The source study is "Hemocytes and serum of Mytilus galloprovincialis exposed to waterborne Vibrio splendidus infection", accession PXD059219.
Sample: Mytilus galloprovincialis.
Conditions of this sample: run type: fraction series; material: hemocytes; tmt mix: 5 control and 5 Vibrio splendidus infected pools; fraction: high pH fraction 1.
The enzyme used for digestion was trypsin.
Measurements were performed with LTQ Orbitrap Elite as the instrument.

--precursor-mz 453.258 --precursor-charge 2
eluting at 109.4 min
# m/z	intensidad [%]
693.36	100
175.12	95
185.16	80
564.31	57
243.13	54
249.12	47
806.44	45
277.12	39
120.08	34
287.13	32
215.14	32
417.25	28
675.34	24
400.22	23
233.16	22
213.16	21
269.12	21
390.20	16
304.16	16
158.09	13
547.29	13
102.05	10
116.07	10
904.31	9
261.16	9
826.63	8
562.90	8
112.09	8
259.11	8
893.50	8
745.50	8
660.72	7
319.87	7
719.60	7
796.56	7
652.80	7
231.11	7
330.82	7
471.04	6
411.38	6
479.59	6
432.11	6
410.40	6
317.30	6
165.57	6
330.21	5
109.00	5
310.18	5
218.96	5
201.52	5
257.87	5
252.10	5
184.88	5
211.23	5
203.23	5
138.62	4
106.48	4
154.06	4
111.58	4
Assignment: VLEFLER, 98%
Modified residues: none; Chemical formula: C42H68N10O12; Theoretical neutral mass: 904.5018 Da; Share of listed intensity explained: 78%; Residues whose order the peaks leave open: none
Ions assigned:
| m/z | ion |
|---|---|
| 102.05 | immonium E |
| 112.09 | immonium R-NH3 |
| 120.08 | immonium F |
| 158.09 | y1-NH3 |
| 175.12 | y1 |
| 185.16 | a2 |
| 213.16 | b2 |
| 215.14 | int. LE-CO |
| 233.16 | int. FL-CO |
| 243.13 | int. LE |
| 249.12 | int. EF-CO |
| 259.11 | int. EF-H2O |
| 261.16 | int. FL |
| 277.12 | int. EF |
| 287.13 | y2-NH3 |
| 304.16 | y2 |
| 390.20 | int. LEF |
| 400.22 | y3-NH3 |
| 417.25 | y3 |
| 547.29 | y4-NH3 |
| 564.31 | y4 |
| 675.34 | y5-H2O |
| 693.36 | y5 |
| 806.44 | y6 |